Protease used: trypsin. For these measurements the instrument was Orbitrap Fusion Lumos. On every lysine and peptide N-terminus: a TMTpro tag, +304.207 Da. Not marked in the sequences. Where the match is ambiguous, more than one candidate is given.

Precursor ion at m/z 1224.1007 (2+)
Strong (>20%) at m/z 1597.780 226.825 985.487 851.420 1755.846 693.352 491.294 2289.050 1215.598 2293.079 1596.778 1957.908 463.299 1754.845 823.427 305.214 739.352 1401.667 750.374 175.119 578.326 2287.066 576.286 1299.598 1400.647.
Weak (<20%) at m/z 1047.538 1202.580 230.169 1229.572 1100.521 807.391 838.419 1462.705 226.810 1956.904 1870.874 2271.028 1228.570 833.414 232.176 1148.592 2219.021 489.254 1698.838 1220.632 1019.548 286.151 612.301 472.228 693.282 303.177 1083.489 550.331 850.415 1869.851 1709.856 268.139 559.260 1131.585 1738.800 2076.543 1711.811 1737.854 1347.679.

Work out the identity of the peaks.
  175.12 y1
  303.18 y2
  489.25 y3
  576.29 y4
  739.35 y5
  838.42 y6
  985.49 y7
  1100.52 y8
  1228.57 y9
  1299.60 y10
  1400.65 y11
  1596.78 y13
  1754.85 y15
  1869.85 y16
  1956.90 y17
  491.29 b1
  578.33 b2
  693.35 b3
  750.37 b4
  851.42 b5
  1047.54 b7
  1148.59 b8
  1347.68 b10
  1462.71 b11
  286.15 y2-NH3
  472.23 y3-NH3
  559.26 y4-NH3
  1083.49 y8-NH3
  833.41 b5-H2O
  463.30 a1
  550.33 a2
  823.43 a5
  1019.55 a7
  1215.60 prec-NH3^2
  612.30 internal PVTAQD
  305.21 whole tag
  1229.57 y9+i

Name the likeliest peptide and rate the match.
WSDGTPVTAQDFVYSWQR (0.99)